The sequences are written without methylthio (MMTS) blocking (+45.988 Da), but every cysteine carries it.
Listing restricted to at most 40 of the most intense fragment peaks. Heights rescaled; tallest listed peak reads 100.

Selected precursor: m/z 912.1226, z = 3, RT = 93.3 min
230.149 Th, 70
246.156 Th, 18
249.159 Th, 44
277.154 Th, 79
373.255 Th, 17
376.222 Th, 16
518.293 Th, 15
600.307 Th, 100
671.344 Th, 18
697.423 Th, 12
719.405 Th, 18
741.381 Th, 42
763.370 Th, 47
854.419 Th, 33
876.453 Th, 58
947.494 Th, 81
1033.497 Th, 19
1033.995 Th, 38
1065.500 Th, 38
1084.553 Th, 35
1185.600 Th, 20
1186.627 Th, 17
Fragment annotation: int. TK at 230.149; y_2 at 246.156; a_2 at 249.159; b_2 at 277.154; b_3 at 376.222; y_5 at 600.307; y_12(2+) at 671.344; y_6 at 763.370; y_7 at 876.453; y_8 at 947.494; y_19-64(2+) at 1033.497; y_19-64(2+) iso1 at 1033.995; y_19(2+) at 1065.500; y_9 at 1084.553; y_10 at 1185.600
First choice: IYVTKPM[Oxidation]VNESDGVTHALYPQEAR
Estimated probability: 0.90
Alternative assignments: none close
PTMs: oxidation on M7
Intensity explained: 81%
Bonds covered: 11 of 23
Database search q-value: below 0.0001
Protein: DNA-directed RNA polymerase II subunit RPB2 (RPB2, P08518)
Location: 95-118
Organism: Saccharomyces cerevisiae
Neutral mass: 2733.346 Da
Order not fixed by the main ion series: I1-Y2, T4-K5, P6-D12, G13-V14, P20-E22, A23-R24

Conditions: In terms of species, the sample is from Saccharomyces cerevisiae. The sample: material: whole cell lysate, affinity pulldown eluate; medium: YPD; time: mid-exponential phase. Proteolysis: trypsin. The spectra were recorded on Q Exactive.